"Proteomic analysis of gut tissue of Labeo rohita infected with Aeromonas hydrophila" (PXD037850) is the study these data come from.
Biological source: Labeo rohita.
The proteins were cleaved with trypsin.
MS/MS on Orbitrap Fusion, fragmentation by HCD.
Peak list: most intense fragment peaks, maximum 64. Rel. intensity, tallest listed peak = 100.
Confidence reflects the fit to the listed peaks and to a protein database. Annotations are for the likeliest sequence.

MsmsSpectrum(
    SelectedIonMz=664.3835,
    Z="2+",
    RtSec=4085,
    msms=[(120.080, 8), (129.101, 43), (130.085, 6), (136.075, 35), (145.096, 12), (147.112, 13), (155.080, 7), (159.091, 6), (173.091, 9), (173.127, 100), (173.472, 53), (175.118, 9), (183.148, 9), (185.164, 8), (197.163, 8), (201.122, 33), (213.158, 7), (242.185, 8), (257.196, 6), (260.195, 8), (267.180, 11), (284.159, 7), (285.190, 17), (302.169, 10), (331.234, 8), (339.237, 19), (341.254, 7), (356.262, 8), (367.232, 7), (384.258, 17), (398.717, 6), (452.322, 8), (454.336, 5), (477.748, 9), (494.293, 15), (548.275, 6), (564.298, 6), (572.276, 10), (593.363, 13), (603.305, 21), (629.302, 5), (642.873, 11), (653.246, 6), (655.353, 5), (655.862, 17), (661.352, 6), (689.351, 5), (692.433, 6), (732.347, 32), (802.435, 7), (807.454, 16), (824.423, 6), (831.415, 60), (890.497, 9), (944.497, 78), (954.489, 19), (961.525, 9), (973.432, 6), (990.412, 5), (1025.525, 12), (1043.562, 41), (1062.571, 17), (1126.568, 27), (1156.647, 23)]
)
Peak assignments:
175.118 y1
603.305 y5
732.347 y6
831.415 y7
944.497 y8
1043.562 y9
1156.647 y10
285.190 b2
384.258 b3
267.180 b2-H2O
367.232 b3-NH3
257.196 a2
356.262 a3
655.862 p-NH3²⁺
Top candidate: [Carbamyl]-KLVIVEGELER, likely, 75%; or K[Carbamyl]LVIVEGELER, long shot, 10%
Localization is not certain.